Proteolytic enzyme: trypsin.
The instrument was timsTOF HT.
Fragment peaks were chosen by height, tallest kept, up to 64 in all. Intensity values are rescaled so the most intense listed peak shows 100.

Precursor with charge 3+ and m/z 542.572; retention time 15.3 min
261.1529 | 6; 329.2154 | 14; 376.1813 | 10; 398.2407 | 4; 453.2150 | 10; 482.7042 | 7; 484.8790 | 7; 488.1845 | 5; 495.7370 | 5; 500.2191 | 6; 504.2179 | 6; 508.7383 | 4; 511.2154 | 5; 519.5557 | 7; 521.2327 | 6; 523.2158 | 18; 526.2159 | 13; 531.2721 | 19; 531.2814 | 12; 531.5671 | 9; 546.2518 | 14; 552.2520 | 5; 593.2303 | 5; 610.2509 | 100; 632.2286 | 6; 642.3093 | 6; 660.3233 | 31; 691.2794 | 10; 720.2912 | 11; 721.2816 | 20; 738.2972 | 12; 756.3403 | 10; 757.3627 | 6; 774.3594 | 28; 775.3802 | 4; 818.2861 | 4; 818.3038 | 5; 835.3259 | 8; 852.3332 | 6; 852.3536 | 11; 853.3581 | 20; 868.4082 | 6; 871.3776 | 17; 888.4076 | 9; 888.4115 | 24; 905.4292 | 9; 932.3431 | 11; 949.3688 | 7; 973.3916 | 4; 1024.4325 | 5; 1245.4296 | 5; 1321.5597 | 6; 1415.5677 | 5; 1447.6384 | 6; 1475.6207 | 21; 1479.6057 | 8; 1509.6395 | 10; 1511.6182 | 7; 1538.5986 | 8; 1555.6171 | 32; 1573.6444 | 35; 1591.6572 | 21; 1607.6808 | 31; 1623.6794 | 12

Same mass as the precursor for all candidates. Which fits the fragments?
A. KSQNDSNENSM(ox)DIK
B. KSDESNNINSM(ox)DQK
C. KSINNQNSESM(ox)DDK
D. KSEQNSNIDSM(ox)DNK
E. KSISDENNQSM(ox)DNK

Choose E, KSISDENNQSM(ox)DNK. Ion matches (b and y): 1 for A, 3 for B, 2 for C, 7 for D and 14 for E.

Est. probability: 99%
Ion assignments: 610.25 (y5), 660.32 (b6), 774.36 (b7), 721.28 (y6-NH3), 523.22 (y4), 871.38 (b8-NH3), 329.22 (b3), 546.25 (y5-CH4SO), 738.30 (y6), 531.28 (b5), 720.29 (y6-H2O), 852.35 (y7), 756.34 (b7-H2O), 376.18 (y3), 888.41 (b8), 835.33 (y7-NH3), 1479.61 (b13), 949.37 (y8-NH3), 642.31 (b6-H2O), 500.22 (b9-NH3(2+)), 261.15 (y2), 593.23 (y5-NH3), 552.25 (b10(2+)), 508.74 (b9(2+)), 398.24 (b4-H2O)